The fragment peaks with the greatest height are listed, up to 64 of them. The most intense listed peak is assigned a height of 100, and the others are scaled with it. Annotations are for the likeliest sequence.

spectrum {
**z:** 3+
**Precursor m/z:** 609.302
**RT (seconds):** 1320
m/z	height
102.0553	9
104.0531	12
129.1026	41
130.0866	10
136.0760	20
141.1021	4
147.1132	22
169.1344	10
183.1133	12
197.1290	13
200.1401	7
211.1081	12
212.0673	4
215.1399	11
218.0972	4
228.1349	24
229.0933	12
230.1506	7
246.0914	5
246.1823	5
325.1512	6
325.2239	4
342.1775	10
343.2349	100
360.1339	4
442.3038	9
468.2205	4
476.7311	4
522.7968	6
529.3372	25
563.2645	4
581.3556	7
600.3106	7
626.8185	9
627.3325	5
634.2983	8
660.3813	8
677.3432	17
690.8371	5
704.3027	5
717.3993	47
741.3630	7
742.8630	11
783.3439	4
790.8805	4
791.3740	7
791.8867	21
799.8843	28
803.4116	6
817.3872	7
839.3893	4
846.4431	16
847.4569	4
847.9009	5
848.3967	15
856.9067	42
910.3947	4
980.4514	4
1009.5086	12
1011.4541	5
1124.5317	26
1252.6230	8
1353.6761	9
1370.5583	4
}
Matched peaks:
- 147.1132: y1 +K
- 246.1823: y2 +V
- 343.2349: y3 +P
- 442.3038: y4 +V
- 529.3372: y5 +S
- 660.3813: y6 +M
- 717.3993: y7 +G
- 846.4431: y8 +E
- 1009.5086: y9 +Y
- 1124.5317: y10 +D
- 1252.6230: y11 +K
- 626.8185: y11^2
- 1353.6761: y12 +T
- 677.3432: y12^2
- 742.8630: y13^2 +M
- 799.8843: y14^2 +N
- 856.9067: y15^2 +N
- 228.1349: b2 +IN
- 342.1775: b3 +N
- 817.3872: b7
- 980.4514: b8 +Y
- 129.1026: y1-H2O
- 130.0866: y1-NH3
- 325.2239: y3-H2O
- 790.8805: y14-H2O^2
- 791.3740: y14-NH3^2
- 847.9009: y15-H2O^2
- 848.3967: y15-NH3^2
- 211.1081: b2-NH3
- 325.1512: b3-NH3
- 200.1401: a2
- 169.1344: VP-CO internal
- 197.1290: VP internal
- 218.0972: NM-CO internal
- 229.0933: NN internal
- 230.1506: TK internal
- 246.0914: NM internal
- 360.1339: NNM internal
- 102.0553: imm E
- 104.0531: imm M
- 136.0760: imm Y
Candidates: {"INNMTKDYEGMSVPVK": "99%"}
PTMs: none; Formula: C78H128N20O26S2; Species: Methanococcus maripaludis; Observed mass: 1824.884 Da

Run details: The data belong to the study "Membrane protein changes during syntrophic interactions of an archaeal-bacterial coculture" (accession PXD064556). Species in the dataset: Nitratidesulfovibrio vulgaris str. Hildenborough and Methanococcus maripaludis S2. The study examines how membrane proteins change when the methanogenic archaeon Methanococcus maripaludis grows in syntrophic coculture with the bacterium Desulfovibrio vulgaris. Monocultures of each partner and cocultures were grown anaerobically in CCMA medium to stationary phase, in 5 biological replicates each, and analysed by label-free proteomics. Recorded for this sample: treatment: monoculture; material: whole cells; medium: CCMA medium, anaerobic, 37 °C; time: stationary phase. Cleaved with trypsin. Acquisition details: instrument Orbitrap Exploris 480, fragmentation HCD.